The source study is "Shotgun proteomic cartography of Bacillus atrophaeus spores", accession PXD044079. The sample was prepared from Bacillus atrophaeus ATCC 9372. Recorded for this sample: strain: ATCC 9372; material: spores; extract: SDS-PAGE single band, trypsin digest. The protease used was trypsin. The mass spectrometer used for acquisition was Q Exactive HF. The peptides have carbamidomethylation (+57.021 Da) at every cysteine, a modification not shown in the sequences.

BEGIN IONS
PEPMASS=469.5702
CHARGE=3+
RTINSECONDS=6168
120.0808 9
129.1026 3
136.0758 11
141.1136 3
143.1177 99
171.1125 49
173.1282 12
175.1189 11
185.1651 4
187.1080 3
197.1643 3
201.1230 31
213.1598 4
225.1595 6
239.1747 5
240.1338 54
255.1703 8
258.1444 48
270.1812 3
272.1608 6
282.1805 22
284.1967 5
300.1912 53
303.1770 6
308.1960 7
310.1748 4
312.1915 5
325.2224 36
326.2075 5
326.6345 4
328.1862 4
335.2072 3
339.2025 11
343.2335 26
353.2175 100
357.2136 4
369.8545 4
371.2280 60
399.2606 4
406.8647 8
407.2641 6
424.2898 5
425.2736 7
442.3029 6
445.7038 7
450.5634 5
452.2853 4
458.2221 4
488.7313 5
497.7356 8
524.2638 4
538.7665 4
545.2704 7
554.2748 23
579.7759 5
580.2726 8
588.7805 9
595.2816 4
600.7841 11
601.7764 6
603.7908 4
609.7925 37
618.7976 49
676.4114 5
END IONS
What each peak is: nothing assigned
Suggested sequence: none found
Observed mass: 1405.689 Da